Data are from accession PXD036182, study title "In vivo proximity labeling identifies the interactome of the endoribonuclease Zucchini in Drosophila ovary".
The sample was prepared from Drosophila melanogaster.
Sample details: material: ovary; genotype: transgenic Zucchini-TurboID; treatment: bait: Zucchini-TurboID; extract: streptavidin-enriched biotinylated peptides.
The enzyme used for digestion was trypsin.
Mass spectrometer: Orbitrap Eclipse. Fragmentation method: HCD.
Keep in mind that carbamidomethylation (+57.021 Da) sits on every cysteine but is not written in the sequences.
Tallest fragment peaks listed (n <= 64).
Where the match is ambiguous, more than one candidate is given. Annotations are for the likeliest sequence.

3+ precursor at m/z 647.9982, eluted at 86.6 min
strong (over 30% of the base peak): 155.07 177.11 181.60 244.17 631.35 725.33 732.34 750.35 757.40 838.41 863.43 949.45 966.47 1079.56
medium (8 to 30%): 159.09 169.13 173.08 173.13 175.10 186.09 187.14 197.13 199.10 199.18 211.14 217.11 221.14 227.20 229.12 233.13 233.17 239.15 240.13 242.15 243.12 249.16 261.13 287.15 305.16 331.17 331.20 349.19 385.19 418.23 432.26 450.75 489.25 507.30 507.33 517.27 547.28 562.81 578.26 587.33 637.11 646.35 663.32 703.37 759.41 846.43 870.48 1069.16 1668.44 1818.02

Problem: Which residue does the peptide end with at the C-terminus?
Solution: Residue: lysine (K).

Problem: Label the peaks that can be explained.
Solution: 244.17 is y2, 331.20 is y3, 418.23 is y4, 578.26 is y5, 725.33 is y6, 838.41 is y7, 966.47 is y8, 1079.56 is y9, 261.13 is b2, 663.32 is b6, 750.35 is b7, 863.43 is b8, 949.45 is y8-NH3, 197.13 is b2-CH4SO, 732.34 is b7-H2O, 233.13 is a2

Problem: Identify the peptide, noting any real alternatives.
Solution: M[Oxidation]LSPAFSILQLFCSSPK (confidence 0.99)

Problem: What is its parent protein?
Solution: Coatomer subunit gamma (gammaCOP, Q8I0G5), residues 293 to 309; the same sequence is also encoded elsewhere (other genes: 1).

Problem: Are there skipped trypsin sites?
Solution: It has none.